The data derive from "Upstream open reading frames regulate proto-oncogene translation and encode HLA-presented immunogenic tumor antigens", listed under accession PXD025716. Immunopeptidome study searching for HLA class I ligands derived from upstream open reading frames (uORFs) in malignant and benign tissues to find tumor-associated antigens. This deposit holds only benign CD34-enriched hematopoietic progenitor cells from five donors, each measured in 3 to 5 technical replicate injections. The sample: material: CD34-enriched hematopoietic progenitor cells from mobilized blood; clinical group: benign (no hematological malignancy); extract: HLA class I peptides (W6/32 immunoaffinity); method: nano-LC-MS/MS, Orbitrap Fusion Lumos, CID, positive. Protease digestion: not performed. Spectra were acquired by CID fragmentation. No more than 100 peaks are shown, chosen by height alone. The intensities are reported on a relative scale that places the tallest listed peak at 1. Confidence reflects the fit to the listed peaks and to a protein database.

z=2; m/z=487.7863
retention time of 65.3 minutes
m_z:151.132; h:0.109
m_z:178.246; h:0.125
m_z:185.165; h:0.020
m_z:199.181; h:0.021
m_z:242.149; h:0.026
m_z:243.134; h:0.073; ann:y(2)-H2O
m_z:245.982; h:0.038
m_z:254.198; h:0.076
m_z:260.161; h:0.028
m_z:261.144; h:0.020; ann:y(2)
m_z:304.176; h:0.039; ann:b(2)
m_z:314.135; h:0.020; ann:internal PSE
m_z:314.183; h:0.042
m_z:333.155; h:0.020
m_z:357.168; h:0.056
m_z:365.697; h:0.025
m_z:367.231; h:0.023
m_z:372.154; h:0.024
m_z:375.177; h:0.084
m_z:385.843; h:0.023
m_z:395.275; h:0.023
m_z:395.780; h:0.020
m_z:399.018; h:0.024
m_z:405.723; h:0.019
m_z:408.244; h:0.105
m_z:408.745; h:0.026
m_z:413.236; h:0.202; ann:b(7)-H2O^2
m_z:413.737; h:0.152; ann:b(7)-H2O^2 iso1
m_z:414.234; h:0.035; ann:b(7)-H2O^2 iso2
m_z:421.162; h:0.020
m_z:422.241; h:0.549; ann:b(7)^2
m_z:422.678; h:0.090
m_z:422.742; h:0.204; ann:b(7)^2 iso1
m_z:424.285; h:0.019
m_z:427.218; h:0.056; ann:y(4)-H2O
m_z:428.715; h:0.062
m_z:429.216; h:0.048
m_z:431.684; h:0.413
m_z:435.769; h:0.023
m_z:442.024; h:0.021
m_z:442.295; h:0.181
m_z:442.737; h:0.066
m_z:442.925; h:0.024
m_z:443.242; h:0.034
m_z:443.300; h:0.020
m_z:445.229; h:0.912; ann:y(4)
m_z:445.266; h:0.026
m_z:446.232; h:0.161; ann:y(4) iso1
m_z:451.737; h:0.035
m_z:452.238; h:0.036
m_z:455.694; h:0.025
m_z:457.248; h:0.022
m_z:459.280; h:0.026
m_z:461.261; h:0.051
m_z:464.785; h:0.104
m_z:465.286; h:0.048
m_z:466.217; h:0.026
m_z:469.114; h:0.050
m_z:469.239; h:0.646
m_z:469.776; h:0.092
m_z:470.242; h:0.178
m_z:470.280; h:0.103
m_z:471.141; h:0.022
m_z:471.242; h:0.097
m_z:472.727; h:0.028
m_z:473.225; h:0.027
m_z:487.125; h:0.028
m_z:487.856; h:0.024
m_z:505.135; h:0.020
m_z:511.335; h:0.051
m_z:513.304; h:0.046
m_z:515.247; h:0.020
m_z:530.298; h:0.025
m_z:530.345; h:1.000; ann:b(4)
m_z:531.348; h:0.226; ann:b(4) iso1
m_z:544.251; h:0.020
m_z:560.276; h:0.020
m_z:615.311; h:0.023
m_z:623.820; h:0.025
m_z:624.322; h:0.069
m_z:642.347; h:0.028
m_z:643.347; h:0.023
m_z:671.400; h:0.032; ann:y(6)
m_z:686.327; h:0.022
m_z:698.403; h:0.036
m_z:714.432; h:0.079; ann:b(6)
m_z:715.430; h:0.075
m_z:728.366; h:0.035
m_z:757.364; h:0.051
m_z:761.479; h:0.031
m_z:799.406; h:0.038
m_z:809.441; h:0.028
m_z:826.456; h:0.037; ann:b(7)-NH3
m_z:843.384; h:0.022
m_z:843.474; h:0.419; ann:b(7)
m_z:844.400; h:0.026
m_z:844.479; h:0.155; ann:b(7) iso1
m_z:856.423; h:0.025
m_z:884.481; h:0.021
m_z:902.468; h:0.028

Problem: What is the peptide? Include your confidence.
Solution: FRLLPSEL
ID confidence: 0.90

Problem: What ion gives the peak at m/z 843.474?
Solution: m/z 843.474 = b(7); the first 7 residues (FRLLPSE), charge 1+.

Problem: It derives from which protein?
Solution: Protein BTG1 (BTG1, P62324), residues 95 to 102.

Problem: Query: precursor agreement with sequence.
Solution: The calculated m/z comes out at 487.7871, for an error of -1.7 ppm.